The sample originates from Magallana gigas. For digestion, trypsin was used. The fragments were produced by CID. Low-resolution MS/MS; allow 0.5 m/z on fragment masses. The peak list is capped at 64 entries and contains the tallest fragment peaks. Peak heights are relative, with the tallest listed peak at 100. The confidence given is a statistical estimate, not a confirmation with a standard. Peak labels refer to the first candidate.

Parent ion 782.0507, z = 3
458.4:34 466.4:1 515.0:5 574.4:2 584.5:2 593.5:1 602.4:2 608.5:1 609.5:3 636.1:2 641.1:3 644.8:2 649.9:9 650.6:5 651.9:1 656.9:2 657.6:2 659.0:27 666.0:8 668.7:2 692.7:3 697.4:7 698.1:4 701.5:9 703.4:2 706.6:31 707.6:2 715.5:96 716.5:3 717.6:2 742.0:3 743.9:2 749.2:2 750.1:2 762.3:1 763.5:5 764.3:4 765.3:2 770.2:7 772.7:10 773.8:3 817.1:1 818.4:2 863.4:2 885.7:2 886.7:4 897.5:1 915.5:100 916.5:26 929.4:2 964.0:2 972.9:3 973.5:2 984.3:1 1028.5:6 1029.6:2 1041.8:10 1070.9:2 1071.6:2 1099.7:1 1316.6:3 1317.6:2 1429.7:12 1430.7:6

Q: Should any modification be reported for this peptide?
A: The answer is no.

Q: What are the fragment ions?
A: 915.5 -> y9, 715.5 -> b13++, 458.4 -> y9++, 706.6 -> b13-H2O++, 659.0 -> b12++, 916.5 -> y9 M+1, 1429.7 -> b13, 1041.8 -> y20++, 649.9 -> b12-H2O++, 1430.7 -> b13 M+1, 1028.5 -> y10, 515.0 -> y10++, 1316.6 -> b12, 972.9 -> b18++, 1070.9 -> b20++, 929.4 -> b17++, 818.4 -> y8, 1029.6 -> y10 M+1, 574.4 -> y6, 1317.6 -> b12 M+1

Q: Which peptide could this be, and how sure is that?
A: YVDENVHTGSTLIPDESSPVGK
Confidence in the match: 0.99

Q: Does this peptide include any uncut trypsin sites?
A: None present.

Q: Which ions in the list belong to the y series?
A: y6, y8, y9, y10 and y20.